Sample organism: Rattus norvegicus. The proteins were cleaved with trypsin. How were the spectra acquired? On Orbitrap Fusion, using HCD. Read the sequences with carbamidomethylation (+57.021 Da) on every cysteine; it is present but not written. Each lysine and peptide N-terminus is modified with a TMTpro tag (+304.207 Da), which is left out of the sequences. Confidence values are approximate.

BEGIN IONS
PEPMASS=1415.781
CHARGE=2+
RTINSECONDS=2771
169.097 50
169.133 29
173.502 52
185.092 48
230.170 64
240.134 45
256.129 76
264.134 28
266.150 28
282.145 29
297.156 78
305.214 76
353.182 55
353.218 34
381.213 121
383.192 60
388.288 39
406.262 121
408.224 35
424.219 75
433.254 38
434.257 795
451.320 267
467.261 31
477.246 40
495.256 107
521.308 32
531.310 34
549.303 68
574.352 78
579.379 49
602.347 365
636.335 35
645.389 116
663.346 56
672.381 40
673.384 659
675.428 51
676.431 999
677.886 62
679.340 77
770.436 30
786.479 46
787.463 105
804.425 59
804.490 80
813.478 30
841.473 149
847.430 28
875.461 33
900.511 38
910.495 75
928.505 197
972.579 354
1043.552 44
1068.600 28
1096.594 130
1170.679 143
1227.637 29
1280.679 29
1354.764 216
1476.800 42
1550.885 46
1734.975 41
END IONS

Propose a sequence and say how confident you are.
EPAAPASPAPSPVPSPTPAQPQK
Est. probability: 99%

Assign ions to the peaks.
mz,ion
169.097,int. PA
185.092,int. SP
240.134,int. PAA
256.129,int. PAS
264.134,int. PSP-H2O
266.150,int. PAP
282.145,int. PSP
297.156,int. PAQ
305.214,whole tag
353.182,int. PASP
381.213,int. PSPV
383.192,int. PSPT
406.262,a1
408.224,int. PAAPA
424.219,int. PASPA
434.257,b1
451.320,y1
495.256,int. PTPAQ
531.310,b2
549.303,int. PAPSPV
574.352,a3
579.379,y2
602.347,b3
645.389,a4
673.384,b4
676.431,y3
770.436,b5
786.479,y4-H2O
787.463,y4-NH3
804.490,y4
813.478,a6
841.473,b6
900.511,a7
910.495,b7-H2O
928.505,b7
972.579,y6
1068.600,a9
1096.594,b9
1170.679,y8
1280.679,b11
1354.764,y10
1476.800,b13
1550.885,y12
1734.975,y14

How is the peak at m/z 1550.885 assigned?
The ion y12 accounts for m/z 1550.885: the last 12 residues (PVPSPTPAQPQK), charge 1+.

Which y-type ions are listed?
y1, y2, y3, y4, y6, y8, y10, y12 and y14.